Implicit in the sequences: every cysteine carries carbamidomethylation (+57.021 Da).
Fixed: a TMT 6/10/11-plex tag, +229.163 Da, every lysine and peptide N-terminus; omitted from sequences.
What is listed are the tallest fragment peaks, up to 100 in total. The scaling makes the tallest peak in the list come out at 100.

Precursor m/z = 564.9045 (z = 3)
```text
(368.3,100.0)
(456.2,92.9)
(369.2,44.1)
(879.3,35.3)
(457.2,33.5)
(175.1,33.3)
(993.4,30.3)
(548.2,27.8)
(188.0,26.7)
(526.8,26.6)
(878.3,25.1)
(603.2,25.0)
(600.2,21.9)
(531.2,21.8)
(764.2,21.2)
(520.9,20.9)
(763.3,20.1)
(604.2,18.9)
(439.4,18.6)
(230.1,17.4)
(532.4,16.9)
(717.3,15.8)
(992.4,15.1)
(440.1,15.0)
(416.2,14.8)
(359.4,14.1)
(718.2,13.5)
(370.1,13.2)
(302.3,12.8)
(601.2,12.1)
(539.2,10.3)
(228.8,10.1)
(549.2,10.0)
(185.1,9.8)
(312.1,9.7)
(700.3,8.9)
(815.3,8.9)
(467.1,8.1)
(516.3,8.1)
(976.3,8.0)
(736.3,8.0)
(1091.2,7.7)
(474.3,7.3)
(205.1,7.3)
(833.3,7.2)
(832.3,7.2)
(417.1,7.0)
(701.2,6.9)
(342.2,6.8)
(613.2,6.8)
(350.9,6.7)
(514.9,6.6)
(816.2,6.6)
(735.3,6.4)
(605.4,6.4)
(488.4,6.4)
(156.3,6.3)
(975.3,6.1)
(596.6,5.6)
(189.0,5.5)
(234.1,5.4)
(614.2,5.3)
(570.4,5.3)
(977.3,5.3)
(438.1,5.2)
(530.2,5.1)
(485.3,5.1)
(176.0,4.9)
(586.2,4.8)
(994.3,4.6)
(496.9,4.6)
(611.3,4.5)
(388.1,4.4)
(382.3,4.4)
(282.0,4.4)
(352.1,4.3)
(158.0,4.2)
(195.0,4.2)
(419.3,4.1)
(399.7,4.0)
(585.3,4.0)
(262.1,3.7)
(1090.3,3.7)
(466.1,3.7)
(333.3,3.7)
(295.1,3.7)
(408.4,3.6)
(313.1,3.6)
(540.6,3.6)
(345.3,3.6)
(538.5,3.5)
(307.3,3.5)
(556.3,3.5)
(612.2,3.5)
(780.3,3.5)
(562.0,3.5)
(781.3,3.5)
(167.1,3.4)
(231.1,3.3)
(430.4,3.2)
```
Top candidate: WDS(ph)YDNFSGHR
Confidence: 0.99
Monoisotopic mass: 1691.6932 Da; Explained intensity: 42%; Backbone bonds with an ion: 9 of 10; Order taken from the database: S3-Y4
Ion assignments: y4 (456.2), y3 (369.2), y4 isotope (457.2), y1 (175.1), b5-H3PO4 (878.3), y5 (603.2), b3-H3PO4 (600.2), b2 (531.2), b4-H3PO4 (763.3), y6 (717.3), b6-H3PO4 (992.4), b5-H3PO4++ (440.1), b1 (416.2), y6++ (359.4), y3 isotope (370.1), y5++ (302.3), y4++ (228.8), y3++ (185.1), y2 (312.1), y6-NH3 (700.3), y7-NH3 (815.3), b5 (976.3), y7 (832.3), y4-H2O (438.1), y1-NH3 (158.0), b6 (1090.3), y2-NH3 (295.1)

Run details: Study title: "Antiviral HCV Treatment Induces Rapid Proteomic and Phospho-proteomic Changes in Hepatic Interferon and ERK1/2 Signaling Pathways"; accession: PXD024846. Sample species: Homo sapiens. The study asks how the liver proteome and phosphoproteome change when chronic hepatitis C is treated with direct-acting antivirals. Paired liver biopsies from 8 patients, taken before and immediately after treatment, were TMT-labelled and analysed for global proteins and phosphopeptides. Recorded for this sample: material: liver biopsy; clinical group: chronic hepatitis C virus infection; treatment: before and after direct-acting antiviral therapy mixed in TMT plex. MS/MS acquired on Orbitrap Fusion. Low-resolution MS/MS; allow 0.5 m/z on fragment masses.